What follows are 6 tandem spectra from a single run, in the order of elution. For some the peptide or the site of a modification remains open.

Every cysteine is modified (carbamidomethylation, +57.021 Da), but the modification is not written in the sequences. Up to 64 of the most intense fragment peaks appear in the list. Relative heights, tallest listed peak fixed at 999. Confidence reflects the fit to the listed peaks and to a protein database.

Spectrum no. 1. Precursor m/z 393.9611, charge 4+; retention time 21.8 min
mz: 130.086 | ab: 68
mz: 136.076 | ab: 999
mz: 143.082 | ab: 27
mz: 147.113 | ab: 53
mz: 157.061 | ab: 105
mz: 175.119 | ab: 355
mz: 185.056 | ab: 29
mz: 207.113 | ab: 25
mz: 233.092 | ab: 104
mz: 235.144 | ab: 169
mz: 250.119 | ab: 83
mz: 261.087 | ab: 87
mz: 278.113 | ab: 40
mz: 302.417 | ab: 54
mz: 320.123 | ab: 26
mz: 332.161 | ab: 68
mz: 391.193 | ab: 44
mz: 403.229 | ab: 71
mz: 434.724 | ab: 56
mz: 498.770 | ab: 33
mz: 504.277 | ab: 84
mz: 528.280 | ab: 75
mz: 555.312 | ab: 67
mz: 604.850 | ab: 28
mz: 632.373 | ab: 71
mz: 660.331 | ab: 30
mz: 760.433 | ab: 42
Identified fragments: {"y1 +R": 175.12, "y3 +VQ[+0.9840]": 403.23, "y7^2": 434.72, "y8^2 +K": 498.77, "y9^2 +L": 555.31, "y10^2 +V": 604.85, "b2-NH3": 185.06, "int NY-CO": 250.12, "int NY": 278.11, "imm(Y)": 136.08}
Putative peptide: SNYVLKGHRDVQ[+0.9840]R, very high
From protein: Peptidoglycan recognition protein 1 (PGLYRP1, O75594); Protein's organism: Homo sapiens; Measured neutral mass: 1571.815 Da

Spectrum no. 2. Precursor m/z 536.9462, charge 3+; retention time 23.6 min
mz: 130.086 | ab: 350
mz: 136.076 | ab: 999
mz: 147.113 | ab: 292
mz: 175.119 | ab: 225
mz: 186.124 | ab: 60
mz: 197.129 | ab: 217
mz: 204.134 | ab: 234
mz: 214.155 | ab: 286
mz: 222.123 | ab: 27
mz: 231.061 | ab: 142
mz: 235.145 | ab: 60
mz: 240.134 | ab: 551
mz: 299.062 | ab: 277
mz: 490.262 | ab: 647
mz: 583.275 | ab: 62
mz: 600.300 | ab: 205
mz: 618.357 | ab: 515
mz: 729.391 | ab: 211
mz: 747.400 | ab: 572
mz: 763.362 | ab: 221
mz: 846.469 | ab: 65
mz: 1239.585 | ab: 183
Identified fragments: {"y1 +K": 147.11, "y2 +G": 204.13, "y5 +GTQ": 490.26, "y6 +K": 618.36, "y7 +E": 747.40, "y8 +V": 846.47, "y11 +N[+0.9840]DY": 1239.59, "b5": 600.30, "b6 +Y": 763.36, "y1-NH3": 130.09, "y2-H2O": 186.12, "y7-H2O": 729.39, "b2-NH3": 240.13, "b5-NH3": 583.28, "int N[+0.9840]D": 231.06, "imm(Y)": 136.08}
Putative peptide: KQIN[+0.9840]DYVEKGTQGK, high; else KQ[+0.9840]INDYVEKGTQGK, very low
Too few site-determining ions to place the modification firmly.
From protein: Alpha-1-antitrypsin (SERPINA1, P01009); Protein's organism: Homo sapiens; Measured neutral mass: 1607.817 Da

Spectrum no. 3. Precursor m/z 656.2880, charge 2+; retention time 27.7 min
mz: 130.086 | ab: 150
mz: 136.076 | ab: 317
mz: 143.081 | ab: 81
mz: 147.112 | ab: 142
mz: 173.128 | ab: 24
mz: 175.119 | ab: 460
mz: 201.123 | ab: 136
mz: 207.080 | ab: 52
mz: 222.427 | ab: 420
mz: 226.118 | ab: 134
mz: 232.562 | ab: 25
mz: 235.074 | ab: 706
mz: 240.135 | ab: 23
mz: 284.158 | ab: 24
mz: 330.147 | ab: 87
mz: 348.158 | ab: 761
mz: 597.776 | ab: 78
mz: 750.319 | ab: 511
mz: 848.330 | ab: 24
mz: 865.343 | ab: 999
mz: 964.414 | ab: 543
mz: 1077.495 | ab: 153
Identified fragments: {"y6": 750.32, "y7 +N[+0.9840]": 865.34, "y8 +V": 964.41, "y9 +L": 1077.50, "b2 +M[+15.9949]S": 235.07, "b3 +L": 348.16, "b3-CH4SO": 284.16, "b3-H2O": 330.15, "a2": 207.08, "int SL-CO": 173.13, "int SL": 201.12}
Putative peptide: M[+15.9949]SLVN[+0.9840]SRCQEA, high
Measured neutral mass: 1310.561 Da

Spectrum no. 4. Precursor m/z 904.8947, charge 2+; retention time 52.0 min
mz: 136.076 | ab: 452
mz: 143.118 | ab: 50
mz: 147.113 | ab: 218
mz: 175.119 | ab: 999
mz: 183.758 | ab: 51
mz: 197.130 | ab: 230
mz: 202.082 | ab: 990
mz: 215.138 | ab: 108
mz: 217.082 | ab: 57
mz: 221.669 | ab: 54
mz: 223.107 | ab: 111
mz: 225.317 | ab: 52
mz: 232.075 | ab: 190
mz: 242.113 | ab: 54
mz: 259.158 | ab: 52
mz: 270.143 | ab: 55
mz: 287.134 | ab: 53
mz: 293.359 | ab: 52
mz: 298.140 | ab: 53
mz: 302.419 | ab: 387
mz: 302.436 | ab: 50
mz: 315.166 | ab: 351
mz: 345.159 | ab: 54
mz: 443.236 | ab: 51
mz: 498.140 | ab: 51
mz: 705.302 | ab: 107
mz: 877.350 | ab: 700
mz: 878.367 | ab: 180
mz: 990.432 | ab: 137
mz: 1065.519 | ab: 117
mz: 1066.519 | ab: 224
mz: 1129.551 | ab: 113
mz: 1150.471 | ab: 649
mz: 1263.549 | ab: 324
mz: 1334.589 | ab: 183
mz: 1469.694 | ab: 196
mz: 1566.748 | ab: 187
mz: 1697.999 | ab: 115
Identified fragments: {"y1 +K": 147.11, "y6": 705.30, "y8 +GD": 877.35, "y9 +I": 990.43, "y10 +C": 1150.47, "y11 +L": 1263.55, "y12 +A": 1334.59, "b2 +SN": 202.08, "b3 +L": 315.17, "b3-NH3": 298.14, "int CA": 232.08, "int LCA": 345.16}
Putative peptide: SNLCALCIGDEQGEN[+0.9840]K, moderate; else SNLCALCIGDEQ[+0.9840]GENK, very low
Too few site-determining ions to place the modification firmly.
From protein: Lactotransferrin (LTF, P02788); Protein's organism: Homo sapiens; Measured neutral mass: 1807.775 Da

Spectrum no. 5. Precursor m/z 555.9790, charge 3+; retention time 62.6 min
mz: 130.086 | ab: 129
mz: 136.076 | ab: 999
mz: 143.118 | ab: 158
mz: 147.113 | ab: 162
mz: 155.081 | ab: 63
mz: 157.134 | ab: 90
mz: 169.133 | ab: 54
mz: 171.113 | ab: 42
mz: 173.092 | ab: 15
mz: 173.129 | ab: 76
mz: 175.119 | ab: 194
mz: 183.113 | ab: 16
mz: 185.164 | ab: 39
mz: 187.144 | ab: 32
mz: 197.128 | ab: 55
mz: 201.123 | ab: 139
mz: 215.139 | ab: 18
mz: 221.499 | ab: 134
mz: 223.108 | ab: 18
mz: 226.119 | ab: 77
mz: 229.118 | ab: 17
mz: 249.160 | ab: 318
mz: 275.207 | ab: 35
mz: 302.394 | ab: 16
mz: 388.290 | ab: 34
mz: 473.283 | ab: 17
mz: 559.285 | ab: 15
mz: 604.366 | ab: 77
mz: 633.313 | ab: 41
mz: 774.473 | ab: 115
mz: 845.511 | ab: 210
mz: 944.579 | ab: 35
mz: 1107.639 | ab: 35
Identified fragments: {"y1 +K": 147.11, "y2 +K": 275.21, "y3 +L": 388.29, "y5 +TN[+0.9840]": 604.37, "y7 +GI": 774.47, "y8 +A": 845.51, "y9 +V": 944.58, "y10 +Y": 1107.64, "b5": 559.29, "y1-NH3": 130.09, "a2": 249.16, "int LG-CO": 143.12, "int GP": 155.08, "int LG": 171.11, "int IT-CO": 187.14, "int IT-H2O": 197.13, "int N[+0.9840]L-CO": 201.12, "int IT": 215.14, "int PQ": 226.12, "int N[+0.9840]L": 229.12, "imm(Y)": 136.08}
Putative peptide: YLGPQYVAGITN[+0.9840]LKK, high
From protein: Lactotransferrin (LTF, P02788); Protein's organism: Homo sapiens; Measured neutral mass: 1664.915 Da

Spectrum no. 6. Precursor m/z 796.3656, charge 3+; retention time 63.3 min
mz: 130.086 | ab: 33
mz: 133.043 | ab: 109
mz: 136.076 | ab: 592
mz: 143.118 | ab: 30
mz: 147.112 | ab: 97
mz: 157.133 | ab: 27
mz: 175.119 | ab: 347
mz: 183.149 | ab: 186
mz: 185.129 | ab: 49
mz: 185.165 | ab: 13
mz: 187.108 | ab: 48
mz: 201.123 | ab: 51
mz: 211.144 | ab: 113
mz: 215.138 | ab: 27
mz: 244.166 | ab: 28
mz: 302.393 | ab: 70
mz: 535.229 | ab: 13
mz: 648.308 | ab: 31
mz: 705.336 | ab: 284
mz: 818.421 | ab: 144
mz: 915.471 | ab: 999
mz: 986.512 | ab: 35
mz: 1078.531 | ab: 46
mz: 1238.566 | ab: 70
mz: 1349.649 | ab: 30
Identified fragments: {"y1 +R": 175.12, "y4 +CAE": 535.23, "y5 +I": 648.31, "y6 +G": 705.34, "y7 +L": 818.42, "y8 +P": 915.47, "y9 +Y": 1078.53, "y10 +C": 1238.57, "int PL-CO": 183.15, "int PL": 211.14, "imm(C(cam))": 133.04, "imm(Y)": 136.08}
Putative peptide: IFKGCN[+0.9840]IEN[+0.9840]ACYPLGICAER, moderate
Measured neutral mass: 2386.075 Da

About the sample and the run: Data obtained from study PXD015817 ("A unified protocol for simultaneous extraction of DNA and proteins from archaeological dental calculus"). The sample analysed here came from Homo sapiens. The study tests a unified protocol that extracts DNA and proteins together from archaeological dental calculus, against standard DNA-only and protein-only (FASP) protocols. Calculus from several individuals of differing age and preservation was extracted with both protein protocols at two starting weights (2 mg and 10 mg) and analysed by LC-MS/MS. Experimental condition: material: archaeological dental calculus. The digest was prepared with trypsin. The spectra were recorded on Q Exactive.